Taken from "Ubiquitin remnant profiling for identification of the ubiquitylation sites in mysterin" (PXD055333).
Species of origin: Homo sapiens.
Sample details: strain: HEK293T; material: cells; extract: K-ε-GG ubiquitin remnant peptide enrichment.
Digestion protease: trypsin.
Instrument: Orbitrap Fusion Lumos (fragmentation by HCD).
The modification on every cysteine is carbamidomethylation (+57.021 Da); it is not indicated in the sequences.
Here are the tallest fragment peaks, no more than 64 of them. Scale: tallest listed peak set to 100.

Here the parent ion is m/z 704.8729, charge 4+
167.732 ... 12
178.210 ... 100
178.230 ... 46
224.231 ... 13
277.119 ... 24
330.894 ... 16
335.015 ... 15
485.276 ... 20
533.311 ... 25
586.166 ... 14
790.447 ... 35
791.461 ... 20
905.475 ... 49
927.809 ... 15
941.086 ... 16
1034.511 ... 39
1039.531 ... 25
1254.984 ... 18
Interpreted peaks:
  277.12 b2
  485.28 b4-H2O
  533.31 y5
  790.45 y8
  905.48 y9
  1034.51 y10
Rank 1: EFLLIFHK[+114.0429]AAAGELQEDSGLMALAK
Confidence: low, 60%
Alternatives: anything else (low, 40%)
Measured neutral mass: 2815.462 Da